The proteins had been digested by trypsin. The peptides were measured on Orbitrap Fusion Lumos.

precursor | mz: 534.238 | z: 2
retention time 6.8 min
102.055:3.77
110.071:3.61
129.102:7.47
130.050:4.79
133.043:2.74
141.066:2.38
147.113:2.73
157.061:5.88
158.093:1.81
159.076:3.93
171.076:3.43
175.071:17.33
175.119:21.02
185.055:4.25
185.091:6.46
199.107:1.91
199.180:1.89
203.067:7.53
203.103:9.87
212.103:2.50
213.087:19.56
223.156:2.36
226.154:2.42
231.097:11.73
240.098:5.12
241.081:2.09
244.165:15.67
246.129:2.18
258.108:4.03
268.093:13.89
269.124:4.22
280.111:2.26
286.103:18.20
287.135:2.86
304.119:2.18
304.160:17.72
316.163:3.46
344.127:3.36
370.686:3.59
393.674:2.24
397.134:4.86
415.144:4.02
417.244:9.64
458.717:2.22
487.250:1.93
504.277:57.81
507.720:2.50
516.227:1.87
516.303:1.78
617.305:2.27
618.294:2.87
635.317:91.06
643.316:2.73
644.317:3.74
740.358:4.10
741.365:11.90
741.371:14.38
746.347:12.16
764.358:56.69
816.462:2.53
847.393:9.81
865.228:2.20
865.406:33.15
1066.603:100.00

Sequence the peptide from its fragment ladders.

Precursor m/z = 534.238, charge = 2+, neutral mass = 1066.461 Da.

The y series goes from the C-terminus, and its starting value is water plus a proton (19.018):
y1 175.119: +156.101 = R
y2 304.160: +129.041 = E
y3 417.244: +113.084 = L/I
y4 504.277: +87.033 = S
y5 635.317: +131.040 = M
y6 764.358: +129.041 = E
y7 865.406: +101.048 = T
Mass difference, last y ion to MH+: 202.06 = possibly A + M, or D + S (order not shown)

What the steps support is <gap 202.06>TEMSLER; they leave the rest open. Leu and Ile weigh the same, so both are written L.

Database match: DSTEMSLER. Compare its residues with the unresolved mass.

DS weighs 202.059, for the gap of 202.06.
Total: 1066.460 Da calculated, 1066.461 Da from the precursor.

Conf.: 0.99
What each peak is:
m/z 102.055: E immonium
m/z 158.093: y1-17
m/z 175.071: a2
m/z 175.119: y1
m/z 185.055: b2-18
m/z 203.067: b2
m/z 203.103: int TE-28
m/z 213.087: int TE-18
m/z 231.097: int TE
m/z 286.103: b3-18
m/z 287.135: y2-17
m/z 304.160: y2
m/z 415.144: b4-18
m/z 417.244: y3
m/z 487.250: y4-17
m/z 504.277: y4
m/z 617.305: y5-18
m/z 618.294: y5-17
m/z 635.317: y5
m/z 746.347: y6-18
m/z 764.358: y6
m/z 847.393: y7-18
m/z 865.406: y7